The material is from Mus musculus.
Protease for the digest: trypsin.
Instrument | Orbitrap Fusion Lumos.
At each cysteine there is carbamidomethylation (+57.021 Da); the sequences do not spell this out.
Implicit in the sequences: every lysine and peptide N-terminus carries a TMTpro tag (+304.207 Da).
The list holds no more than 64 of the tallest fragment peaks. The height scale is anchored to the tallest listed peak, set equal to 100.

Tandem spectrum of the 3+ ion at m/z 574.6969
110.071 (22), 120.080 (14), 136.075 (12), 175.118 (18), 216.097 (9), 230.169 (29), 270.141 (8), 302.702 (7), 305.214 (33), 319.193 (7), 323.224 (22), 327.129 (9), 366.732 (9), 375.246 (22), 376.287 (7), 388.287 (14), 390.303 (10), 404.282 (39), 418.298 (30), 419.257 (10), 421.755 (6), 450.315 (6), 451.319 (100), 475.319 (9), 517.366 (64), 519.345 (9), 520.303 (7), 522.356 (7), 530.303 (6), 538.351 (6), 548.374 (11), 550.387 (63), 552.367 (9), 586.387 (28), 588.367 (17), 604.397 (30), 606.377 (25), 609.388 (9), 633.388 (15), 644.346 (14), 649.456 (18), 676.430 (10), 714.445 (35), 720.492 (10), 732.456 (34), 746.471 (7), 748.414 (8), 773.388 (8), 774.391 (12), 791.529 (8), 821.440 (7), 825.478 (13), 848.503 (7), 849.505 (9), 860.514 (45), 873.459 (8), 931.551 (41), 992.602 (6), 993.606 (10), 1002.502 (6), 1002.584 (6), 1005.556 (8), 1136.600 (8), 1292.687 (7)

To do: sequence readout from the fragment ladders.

Precursor m/z = 574.6969, charge = 3+, neutral mass = 1721.069 Da.

Stepping through the y ions from the C-terminus, beginning from water plus a proton (19.018):
y1 451.319: +432.301 = K(+304.21)
y2 550.387: +99.068 = V
y3 649.456: +99.069 = V
y4 720.492: +71.036 = A
y5 791.529: +71.037 = A
From the end of the y ladder to the whole peptide (MH+): 930.55 = a gap, left open

Stepping through the b ions from the N-terminus, beginning from a proton (1.007):
b1 404.282: +403.275 = V with the terminal +304.21
b2 517.366: +113.084 = L/I
b3 604.397: +87.031 = S
b4 732.456: +128.059 = Q
b5 860.514: +128.058 = Q
b6 931.551: +71.037 = A
b7 1002.584: +71.033 = A

The match is the peptide VLSQQAAAVVK. Its calculated mass is 1721.070 Da. These steps cannot tell L from I.

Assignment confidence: 99%
Fragment matches: y1+ at 451.319, b2+ at 517.366, y2+ at 550.387, b5+ at 860.514, b6+ at 931.551, b1+ at 404.282, b4-H2O+ at 714.445, b4+ at 732.456, tag ion at 305.214, b3+ at 604.397, b3-H2O+ at 586.387, y3+ at 649.456, y4+ at 720.492, internal-SQ at 216.097, y5+ at 791.529, a1+ at 376.287, b7+ at 1002.584
Further peaks fit a co-eluting peptide: ITSLEVENQNLR [z=3] - y1+ at 175.118, b2+ at 519.345, y4+ at 530.303, b3+ at 606.377, y5+ at 644.346, y6+ at 773.388, b5+ at 848.503